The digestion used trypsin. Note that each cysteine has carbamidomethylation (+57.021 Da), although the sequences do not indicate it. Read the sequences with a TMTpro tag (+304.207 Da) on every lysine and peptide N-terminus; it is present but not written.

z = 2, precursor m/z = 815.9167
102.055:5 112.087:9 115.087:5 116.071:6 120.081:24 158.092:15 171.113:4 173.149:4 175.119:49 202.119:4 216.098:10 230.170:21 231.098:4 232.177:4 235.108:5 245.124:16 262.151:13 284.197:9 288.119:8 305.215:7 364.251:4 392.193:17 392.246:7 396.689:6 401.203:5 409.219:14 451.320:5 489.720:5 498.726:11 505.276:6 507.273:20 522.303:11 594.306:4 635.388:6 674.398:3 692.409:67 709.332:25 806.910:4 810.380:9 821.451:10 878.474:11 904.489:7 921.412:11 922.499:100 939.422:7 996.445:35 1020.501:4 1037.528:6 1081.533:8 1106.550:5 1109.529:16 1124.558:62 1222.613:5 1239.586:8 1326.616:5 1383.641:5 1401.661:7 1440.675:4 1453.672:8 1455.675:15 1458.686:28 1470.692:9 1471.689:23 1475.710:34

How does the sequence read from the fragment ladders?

Given a precursor m/z of 815.9167 and a charge of 2+, the neutral mass equals 1629.819 Da.

We read the y series from the C-terminus, starting from water plus a proton (19.018):
y1 175.119: +156.101 = R
y2 262.151: +87.032 = S
y3 409.219: +147.068 = F
y4 522.303: +113.084 = L/I
y5 635.388: +113.085 = L/I
y6 692.409: +57.021 = G
y7 821.451: +129.042 = E
y8 922.499: +101.048 = T
y9 1037.528: +115.029 = D
y10 1124.558: +87.030 = S
y11 1239.586: +115.028 = D
Between the last y ion and the whole peptide (MH+): 391.24 = S with the terminal +304.21

Series: b; read from: N-terminus; start: a proton (1.007):
b1 392.246: +391.239 = S with the terminal +304.21
b2 507.273: +115.027 = D
b3 594.306: +87.033 = S
b4 709.332: +115.026 = D
b5 810.380: +101.048 = T
b6 939.422: +129.042 = E
b7 996.445: +57.023 = G
b8 1109.529: +113.084 = L/I
b9 1222.613: +113.084 = L/I
What is left from the last b ion to MH+ less water: 390.20 = a gap that this step does not resolve

matched_peptide = SDSDTEGLLFSR; calculated_mass = 1629.817 Da. These steps cannot tell L from I.

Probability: 99%
Annotated peaks:
immonium E 102.06
immonium R-NH3 112.09
immonium F 120.08
y1-NH3 158.09
internal GL 171.11
y1 175.12
internal TE 231.10
internal FS 235.11
y2-NH3 245.12
y2 262.15
internal GLL 284.20
internal TEG 288.12
intact tag 305.22
a1 364.25
y3-NH3 392.19
b1 392.25
internal TEGL 401.20
y3 409.22
y4-NH3 505.28
b2 507.27
y4 522.30
b3 594.31
y5 635.39
y6-H2O 674.40
y6 692.41
b4 709.33
precursor-H2O²⁺ 806.91
b5 810.38
y7 821.45
y8-H2O 904.49
b6-H2O 921.41
y8 922.50
b6 939.42
b7 996.45
y9-NH3 1020.50
y9 1037.53
a8 1081.53
y10-H2O 1106.55
b8 1109.53
y10 1124.56
b9 1222.61
y11 1239.59